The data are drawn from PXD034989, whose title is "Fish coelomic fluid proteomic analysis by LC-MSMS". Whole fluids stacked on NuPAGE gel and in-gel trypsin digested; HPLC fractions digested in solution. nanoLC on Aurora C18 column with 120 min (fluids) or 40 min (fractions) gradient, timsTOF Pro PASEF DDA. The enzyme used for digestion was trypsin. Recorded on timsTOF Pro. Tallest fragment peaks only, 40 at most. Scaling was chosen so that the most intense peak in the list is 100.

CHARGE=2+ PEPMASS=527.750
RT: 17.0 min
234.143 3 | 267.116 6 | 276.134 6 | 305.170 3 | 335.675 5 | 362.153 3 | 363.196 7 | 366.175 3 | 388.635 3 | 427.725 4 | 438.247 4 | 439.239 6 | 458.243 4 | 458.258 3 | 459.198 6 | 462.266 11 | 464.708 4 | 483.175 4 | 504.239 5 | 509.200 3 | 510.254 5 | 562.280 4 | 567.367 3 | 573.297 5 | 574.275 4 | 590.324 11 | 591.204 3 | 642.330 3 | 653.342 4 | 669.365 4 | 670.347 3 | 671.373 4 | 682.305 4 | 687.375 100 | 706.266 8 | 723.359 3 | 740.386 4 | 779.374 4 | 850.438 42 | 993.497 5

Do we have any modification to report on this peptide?
Yes. The peptide carries the following: oxidation on M2.

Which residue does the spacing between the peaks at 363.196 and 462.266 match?
Observed difference: 99.070. Matching residue: valine (V). Residue mass: 99.068.

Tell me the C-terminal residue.
Arginine, written R.

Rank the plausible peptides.
GM(+15.99)YPQVSTR
Reliability: 99%

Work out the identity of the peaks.
- y3 +STR, 363.196
- y4 +V, 462.266
- y5 +Q, 590.324
- y6 +P, 687.375
- y7 +Y, 850.438
- y5-NH3, 573.297
- y6-H2O, 669.365
- y6-NH3, 670.347
- y6-NH3 2+, 335.675

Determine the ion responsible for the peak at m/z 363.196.
m/z 363.196 represents y3, namely the last 3 residues (STR), charge 1+.